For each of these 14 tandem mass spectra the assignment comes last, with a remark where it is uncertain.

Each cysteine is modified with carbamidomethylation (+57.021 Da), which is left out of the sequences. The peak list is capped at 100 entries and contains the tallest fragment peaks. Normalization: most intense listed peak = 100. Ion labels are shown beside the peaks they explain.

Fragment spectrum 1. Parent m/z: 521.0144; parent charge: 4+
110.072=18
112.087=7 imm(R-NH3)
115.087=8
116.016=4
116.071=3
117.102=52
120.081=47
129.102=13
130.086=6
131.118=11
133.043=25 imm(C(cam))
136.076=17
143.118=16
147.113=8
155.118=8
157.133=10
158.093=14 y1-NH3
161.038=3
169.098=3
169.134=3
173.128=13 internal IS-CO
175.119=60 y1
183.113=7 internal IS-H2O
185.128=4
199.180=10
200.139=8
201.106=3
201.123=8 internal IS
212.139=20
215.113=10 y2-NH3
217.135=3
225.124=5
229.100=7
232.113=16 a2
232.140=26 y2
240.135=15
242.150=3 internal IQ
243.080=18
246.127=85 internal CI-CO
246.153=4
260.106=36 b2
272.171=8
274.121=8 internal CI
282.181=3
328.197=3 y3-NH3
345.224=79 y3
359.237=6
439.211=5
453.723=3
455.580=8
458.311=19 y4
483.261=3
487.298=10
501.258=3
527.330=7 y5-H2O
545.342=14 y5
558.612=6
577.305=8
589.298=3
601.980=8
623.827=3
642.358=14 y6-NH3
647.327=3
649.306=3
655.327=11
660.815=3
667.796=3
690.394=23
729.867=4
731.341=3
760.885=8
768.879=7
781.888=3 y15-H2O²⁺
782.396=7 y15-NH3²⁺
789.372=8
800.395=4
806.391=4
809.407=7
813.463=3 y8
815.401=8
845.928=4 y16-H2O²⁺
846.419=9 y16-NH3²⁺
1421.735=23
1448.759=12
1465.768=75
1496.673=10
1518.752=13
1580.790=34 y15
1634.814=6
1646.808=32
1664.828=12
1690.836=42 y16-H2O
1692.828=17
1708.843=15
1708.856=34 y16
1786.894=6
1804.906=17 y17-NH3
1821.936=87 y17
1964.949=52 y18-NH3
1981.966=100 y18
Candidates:
* VCIQDTLISLSGPNSIIGR with a calcium ion in place of two protons (+37.947 Da); the site is not settled | very likely, 90%

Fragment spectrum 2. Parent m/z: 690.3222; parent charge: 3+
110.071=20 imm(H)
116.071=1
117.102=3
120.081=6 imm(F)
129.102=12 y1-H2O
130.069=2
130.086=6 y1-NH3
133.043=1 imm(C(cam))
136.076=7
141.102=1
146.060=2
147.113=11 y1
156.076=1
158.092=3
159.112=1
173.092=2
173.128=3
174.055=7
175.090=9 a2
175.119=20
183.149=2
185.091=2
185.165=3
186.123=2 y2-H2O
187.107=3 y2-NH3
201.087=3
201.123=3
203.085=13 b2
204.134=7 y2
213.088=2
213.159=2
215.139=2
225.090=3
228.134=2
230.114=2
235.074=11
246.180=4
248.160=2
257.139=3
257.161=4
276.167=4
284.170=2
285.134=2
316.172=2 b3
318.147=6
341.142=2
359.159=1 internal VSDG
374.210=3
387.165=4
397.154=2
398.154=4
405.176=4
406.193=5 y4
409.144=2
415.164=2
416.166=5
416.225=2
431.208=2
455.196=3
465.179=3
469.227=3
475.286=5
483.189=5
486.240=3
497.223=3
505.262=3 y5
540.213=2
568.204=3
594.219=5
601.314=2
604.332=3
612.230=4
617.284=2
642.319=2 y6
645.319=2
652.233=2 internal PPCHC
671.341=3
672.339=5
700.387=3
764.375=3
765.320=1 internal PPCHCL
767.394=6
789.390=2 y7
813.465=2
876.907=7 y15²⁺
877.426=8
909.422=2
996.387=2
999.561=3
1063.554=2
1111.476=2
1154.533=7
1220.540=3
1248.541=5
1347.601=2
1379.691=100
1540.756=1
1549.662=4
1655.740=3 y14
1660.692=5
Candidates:
* MALPPCHCLAQFHVSDGK isolated at M+1 | near certain, 99%
Bonds covered: 9 of 17
Residues the ladder does not order: M1-A2, P5-Q11, S15-D16

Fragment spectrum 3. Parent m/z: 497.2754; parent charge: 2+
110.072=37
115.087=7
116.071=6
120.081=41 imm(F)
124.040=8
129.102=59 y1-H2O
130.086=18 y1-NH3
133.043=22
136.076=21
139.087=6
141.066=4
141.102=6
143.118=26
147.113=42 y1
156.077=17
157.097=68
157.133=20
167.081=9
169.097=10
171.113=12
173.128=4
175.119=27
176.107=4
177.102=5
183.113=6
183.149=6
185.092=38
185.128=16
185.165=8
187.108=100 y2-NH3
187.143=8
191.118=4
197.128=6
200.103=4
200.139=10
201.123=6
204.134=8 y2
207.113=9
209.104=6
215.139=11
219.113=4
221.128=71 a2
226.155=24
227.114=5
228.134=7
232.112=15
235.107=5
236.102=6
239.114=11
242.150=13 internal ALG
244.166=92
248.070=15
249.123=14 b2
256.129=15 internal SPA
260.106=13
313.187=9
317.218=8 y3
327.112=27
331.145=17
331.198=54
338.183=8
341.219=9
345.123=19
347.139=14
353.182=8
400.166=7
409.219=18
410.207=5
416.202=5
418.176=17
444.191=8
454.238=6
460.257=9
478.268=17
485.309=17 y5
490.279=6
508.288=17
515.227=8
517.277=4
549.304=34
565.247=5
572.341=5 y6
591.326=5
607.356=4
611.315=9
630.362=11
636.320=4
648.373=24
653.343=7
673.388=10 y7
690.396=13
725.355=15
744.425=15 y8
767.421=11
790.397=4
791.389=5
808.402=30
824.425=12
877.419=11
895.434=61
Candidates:
* TFATSPALGK isolated at M+1 | near certain, 99%
Bonds covered: 7 of 9
Residues the ladder does not order: T1-F2, P6-A7

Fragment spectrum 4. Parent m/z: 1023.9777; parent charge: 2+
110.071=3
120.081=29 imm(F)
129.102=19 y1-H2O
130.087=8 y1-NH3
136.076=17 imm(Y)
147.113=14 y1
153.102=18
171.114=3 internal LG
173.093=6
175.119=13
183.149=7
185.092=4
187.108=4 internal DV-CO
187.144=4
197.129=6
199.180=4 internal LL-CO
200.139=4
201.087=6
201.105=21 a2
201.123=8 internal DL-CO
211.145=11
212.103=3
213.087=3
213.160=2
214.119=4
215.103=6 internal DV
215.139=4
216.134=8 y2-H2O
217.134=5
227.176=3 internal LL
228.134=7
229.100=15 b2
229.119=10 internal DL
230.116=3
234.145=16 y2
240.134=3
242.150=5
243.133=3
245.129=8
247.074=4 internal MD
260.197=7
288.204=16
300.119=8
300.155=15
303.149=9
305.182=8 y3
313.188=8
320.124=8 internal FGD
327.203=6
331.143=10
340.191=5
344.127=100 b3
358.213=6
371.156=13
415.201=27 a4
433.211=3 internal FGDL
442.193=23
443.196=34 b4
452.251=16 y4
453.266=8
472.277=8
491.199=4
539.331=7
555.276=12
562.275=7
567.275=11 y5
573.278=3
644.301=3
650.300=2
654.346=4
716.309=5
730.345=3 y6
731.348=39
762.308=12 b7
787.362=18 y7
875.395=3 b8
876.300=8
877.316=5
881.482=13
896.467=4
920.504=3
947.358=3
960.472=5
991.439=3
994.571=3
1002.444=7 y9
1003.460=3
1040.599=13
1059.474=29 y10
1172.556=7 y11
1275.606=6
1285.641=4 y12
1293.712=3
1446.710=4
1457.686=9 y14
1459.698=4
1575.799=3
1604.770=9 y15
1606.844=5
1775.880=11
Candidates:
* PMDVFGDLLGSQGYDFASK | near certain, 99%
Bonds covered: 15 of 18
Residues the ladder does not order: P1-M2, G6-D7, S11-Q12

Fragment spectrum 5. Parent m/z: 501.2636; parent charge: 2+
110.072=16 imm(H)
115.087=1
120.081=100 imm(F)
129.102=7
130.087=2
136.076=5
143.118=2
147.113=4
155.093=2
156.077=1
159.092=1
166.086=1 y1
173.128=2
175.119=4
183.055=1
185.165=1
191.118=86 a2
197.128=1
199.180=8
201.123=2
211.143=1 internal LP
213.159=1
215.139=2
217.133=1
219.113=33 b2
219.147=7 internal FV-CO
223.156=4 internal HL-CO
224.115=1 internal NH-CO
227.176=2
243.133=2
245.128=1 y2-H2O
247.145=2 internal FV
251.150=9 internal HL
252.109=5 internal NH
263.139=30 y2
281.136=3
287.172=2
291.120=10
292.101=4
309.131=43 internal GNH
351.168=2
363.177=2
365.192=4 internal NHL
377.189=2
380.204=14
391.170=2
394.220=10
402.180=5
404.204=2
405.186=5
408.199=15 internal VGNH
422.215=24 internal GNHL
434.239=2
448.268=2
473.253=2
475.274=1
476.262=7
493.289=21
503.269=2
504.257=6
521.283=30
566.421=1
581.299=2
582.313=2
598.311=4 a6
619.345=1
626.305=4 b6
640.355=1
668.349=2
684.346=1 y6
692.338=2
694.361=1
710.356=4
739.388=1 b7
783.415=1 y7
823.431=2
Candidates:
* AFVGNHLPF | toss-up, 45%

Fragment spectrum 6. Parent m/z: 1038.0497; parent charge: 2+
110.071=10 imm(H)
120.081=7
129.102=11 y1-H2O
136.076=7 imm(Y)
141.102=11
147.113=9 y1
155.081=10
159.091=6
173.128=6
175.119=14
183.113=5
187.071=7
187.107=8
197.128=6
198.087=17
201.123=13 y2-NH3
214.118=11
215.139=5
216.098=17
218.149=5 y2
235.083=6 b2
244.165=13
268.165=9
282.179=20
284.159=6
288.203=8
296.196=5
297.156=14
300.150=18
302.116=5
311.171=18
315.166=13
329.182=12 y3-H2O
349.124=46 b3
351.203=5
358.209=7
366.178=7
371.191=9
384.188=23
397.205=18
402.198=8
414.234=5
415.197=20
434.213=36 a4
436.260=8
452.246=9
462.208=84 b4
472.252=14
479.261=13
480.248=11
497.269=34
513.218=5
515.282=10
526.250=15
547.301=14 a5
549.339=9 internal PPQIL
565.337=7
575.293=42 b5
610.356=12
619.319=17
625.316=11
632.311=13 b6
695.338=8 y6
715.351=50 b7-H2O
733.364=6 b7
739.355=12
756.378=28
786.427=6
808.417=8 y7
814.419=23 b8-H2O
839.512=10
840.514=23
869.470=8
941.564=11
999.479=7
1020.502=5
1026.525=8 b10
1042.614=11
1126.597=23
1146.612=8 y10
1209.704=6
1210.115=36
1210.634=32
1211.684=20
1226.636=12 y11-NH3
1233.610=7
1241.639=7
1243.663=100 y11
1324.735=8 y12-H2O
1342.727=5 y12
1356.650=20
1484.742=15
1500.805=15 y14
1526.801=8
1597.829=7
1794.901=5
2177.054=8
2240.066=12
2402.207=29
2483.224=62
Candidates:
* HN[Ammonia-loss]NLIGTVPPQILANYEAK | toss-up, 50%
* HNN[Ammonia-loss]LIGTVPPQILANYEAK | long shot, 20%
Positional isomers that this scan does not fully resolve.

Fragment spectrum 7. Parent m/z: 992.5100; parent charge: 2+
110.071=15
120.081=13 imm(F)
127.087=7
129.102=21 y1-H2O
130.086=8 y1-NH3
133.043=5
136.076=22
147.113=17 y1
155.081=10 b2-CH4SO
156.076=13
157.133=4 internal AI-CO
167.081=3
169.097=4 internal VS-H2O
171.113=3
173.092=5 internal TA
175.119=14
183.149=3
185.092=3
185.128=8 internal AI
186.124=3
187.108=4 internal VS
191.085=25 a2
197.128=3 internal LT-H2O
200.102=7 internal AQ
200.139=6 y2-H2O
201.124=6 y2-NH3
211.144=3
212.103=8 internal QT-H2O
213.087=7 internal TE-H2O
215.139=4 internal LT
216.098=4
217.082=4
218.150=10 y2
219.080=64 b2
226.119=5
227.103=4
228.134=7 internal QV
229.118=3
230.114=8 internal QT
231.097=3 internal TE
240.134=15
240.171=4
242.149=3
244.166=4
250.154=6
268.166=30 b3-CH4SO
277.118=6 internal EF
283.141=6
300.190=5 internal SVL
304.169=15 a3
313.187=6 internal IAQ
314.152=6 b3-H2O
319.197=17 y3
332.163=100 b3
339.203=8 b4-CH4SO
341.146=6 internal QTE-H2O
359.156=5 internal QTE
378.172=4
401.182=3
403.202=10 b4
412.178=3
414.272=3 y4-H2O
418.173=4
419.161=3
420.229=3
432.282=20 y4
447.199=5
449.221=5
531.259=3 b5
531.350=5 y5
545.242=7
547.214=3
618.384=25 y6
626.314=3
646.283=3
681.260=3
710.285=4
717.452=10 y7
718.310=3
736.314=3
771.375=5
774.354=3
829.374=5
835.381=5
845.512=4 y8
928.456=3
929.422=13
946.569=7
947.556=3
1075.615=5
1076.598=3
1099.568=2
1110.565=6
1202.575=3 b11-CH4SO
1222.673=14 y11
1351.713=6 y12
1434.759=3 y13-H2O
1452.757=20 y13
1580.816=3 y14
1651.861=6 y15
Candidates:
* M[Oxidation]AIAQTEFETQVSVLTAK isolated at M+1 | near certain, 99%
Bonds covered: 14 of 17
Residues the ladder does not order: M1-A2, F8-T10

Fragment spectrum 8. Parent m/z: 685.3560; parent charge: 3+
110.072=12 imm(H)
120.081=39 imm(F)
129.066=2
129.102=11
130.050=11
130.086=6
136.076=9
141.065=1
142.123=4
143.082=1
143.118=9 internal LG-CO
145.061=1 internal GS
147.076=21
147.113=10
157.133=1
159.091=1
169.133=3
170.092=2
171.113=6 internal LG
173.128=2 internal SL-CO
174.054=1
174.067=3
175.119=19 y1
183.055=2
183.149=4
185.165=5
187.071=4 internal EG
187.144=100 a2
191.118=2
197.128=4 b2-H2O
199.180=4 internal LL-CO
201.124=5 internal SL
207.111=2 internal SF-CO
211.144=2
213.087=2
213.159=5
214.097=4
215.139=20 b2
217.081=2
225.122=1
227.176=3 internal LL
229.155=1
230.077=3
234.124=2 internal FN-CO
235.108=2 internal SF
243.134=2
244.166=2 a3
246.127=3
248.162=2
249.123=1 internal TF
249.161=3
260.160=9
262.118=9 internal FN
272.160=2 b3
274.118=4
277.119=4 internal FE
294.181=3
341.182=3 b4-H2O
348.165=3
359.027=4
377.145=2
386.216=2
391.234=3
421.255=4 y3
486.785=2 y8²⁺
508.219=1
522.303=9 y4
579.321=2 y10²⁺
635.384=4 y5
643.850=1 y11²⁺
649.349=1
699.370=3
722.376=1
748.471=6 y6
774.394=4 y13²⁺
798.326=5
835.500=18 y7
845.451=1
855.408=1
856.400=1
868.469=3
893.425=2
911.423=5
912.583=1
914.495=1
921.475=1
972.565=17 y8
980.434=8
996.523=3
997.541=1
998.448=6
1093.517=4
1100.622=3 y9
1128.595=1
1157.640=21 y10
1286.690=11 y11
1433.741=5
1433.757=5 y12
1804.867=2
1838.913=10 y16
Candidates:
* TLGSFNFEGQHSLLTFVR isolated at M+1 | near certain, 99%
Bonds covered: 14 of 17
Residues the ladder does not order: T1-L2, S4-F5, F16-V17

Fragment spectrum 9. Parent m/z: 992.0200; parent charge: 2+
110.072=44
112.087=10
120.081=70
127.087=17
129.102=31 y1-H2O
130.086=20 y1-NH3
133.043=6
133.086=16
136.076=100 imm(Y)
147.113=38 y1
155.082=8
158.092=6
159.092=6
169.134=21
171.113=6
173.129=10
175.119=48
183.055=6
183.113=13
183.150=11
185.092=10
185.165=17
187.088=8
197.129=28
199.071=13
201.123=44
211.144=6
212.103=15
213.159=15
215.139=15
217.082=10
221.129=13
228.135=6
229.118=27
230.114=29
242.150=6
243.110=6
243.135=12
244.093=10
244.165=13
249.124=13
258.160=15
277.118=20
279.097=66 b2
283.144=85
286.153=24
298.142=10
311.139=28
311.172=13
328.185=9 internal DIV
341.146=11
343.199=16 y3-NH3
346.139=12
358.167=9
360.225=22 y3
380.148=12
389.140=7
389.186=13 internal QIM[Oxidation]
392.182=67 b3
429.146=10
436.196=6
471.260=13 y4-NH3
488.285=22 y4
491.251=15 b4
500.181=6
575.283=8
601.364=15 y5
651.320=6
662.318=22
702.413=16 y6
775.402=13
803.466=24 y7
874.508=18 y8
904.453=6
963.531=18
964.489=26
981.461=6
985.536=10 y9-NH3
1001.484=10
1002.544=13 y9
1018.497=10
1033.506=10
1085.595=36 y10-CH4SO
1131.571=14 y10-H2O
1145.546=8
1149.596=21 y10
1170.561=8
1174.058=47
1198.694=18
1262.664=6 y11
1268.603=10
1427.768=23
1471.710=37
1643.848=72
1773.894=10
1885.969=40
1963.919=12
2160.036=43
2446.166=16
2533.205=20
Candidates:
* YDIVTQIM[Oxidation]QATTLQNVK isolated at M+1 | near certain, 99%
Bonds covered: 13 of 16
Residues the ladder does not order: Y1-D2, T5-Q6, N15-V16

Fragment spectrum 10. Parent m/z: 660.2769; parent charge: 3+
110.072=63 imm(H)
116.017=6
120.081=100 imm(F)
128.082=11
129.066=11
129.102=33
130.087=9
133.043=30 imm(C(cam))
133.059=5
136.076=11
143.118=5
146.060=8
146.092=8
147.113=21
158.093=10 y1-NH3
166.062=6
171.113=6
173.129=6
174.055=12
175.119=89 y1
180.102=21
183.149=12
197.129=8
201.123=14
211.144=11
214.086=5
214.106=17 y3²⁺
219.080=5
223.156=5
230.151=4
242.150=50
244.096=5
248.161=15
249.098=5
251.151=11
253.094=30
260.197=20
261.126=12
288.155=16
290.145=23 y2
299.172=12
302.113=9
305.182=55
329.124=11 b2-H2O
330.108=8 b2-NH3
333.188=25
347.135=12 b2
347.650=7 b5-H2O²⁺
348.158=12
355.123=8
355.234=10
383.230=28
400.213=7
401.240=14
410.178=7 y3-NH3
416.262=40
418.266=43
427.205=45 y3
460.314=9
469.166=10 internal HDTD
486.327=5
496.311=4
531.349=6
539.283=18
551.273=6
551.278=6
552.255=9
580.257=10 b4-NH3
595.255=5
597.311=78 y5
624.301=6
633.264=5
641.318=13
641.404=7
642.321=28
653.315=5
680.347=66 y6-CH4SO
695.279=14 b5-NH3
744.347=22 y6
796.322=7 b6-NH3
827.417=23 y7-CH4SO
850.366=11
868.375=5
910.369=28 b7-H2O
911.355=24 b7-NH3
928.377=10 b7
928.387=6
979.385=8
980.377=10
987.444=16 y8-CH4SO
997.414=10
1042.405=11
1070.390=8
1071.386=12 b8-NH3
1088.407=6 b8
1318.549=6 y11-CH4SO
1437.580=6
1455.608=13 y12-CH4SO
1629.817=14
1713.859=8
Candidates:
* QW[Dioxidation]IHDTDCFM[Oxidation]GLHDR | very likely, 90%
Bonds covered: 8 of 14
Residues the ladder does not order: Q1-W2, I3-D7, G11-L12

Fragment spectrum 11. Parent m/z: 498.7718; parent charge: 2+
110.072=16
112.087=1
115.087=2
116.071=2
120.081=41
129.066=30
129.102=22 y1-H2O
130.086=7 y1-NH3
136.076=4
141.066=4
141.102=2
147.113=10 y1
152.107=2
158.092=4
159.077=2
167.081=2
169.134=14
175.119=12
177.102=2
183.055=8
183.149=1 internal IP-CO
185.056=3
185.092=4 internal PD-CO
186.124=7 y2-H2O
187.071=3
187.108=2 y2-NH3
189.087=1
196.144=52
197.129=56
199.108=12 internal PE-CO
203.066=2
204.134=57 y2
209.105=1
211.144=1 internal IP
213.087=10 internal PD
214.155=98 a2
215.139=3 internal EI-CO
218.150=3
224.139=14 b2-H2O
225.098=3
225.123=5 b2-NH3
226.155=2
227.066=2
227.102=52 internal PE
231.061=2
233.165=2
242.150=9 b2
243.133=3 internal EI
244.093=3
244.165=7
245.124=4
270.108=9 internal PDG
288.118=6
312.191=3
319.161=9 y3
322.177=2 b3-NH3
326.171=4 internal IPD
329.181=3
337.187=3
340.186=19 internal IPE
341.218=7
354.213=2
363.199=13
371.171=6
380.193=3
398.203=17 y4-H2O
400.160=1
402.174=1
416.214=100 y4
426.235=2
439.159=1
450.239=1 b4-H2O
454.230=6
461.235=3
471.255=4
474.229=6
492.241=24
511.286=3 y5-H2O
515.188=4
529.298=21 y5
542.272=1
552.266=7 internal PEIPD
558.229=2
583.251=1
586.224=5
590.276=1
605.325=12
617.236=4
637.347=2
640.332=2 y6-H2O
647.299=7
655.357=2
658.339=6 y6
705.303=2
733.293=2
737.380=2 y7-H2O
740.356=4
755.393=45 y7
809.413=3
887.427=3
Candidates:
* QIPEIPDGK | near certain, 99%
Bonds covered: 7 of 8
Residues the ladder does not order: Q1-I2

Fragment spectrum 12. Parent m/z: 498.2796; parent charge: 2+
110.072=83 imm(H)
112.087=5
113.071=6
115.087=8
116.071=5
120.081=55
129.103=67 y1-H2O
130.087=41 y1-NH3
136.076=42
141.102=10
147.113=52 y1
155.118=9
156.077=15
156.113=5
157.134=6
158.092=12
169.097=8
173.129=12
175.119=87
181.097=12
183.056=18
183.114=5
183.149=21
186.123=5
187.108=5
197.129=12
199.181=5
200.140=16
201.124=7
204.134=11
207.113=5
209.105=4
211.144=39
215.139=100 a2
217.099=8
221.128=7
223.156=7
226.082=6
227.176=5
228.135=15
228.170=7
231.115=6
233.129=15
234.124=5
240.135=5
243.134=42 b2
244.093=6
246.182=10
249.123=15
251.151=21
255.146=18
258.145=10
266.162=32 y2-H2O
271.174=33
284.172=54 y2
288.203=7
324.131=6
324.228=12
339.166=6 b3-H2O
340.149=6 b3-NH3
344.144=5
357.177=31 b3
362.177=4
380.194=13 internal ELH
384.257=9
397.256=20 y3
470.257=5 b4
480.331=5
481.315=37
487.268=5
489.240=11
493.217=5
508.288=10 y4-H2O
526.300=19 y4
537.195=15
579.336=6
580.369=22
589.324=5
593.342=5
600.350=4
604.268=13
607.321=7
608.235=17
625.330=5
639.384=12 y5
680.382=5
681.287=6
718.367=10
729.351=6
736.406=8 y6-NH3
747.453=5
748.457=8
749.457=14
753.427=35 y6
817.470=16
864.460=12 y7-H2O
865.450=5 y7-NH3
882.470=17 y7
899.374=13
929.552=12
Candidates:
* LENIELHK | near certain, 99%
Bonds covered: 7 of 7
Residues the ladder does not order: none

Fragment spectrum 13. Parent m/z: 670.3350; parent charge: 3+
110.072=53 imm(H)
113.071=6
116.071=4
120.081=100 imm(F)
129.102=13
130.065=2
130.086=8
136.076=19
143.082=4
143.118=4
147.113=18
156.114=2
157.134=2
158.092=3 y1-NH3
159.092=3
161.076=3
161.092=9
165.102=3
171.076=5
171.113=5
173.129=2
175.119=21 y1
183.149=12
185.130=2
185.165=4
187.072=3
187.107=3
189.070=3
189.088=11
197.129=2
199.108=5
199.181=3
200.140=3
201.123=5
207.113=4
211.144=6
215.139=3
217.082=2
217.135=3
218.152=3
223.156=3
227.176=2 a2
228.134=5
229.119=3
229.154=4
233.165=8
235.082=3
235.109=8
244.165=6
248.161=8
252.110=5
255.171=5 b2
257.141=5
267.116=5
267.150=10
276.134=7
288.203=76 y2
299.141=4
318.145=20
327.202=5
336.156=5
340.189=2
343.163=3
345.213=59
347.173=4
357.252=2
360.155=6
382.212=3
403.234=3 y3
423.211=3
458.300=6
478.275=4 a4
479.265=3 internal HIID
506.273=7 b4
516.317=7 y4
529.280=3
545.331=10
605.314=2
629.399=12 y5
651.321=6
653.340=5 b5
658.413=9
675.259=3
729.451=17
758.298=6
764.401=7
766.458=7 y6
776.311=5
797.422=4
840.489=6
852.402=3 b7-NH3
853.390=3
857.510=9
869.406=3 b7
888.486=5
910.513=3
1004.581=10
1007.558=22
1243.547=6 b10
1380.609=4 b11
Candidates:
* [Formyl]-IINHFSEMNEHIIDIR | very likely, 85%
Bonds covered: 10 of 15
Residues the ladder does not order: I1-I2, N3-H4, S6-E7, M8-E10

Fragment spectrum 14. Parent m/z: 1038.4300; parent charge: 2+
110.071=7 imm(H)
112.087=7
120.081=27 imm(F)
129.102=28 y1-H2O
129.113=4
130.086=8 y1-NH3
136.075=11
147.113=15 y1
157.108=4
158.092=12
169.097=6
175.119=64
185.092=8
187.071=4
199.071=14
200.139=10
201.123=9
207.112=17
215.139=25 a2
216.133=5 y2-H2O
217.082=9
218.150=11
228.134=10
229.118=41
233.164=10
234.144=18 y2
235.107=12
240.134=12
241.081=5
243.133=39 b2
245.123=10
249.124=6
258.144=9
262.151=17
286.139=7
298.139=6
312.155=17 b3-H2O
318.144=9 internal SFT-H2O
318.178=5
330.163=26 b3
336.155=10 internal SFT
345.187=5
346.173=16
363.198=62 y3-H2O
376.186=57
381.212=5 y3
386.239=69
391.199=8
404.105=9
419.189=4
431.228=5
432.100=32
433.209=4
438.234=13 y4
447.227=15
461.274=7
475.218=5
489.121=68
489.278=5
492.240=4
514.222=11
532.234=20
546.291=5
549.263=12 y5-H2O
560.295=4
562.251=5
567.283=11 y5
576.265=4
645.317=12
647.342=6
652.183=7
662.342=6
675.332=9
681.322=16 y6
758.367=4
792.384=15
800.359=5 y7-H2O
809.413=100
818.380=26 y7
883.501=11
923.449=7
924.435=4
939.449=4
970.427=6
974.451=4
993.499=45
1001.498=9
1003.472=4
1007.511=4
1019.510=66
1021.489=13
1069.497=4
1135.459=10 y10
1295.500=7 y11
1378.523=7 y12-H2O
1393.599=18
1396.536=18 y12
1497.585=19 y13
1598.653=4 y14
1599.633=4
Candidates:
* LESFTTTCDSDHNEGFSK isolated at M+1 | very likely, 90%
Bonds covered: 14 of 17
Taxon: Spodoptera frugiperda
Residues the ladder does not order: L1-E2, D9-D11

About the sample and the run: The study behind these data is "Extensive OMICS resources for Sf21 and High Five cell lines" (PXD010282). The study's record names Spodoptera frugiperda and Trichoplusia ni. The peptides result from digestion with trypsin. Charge deconvolution was applied to those fragments whose charge was readable.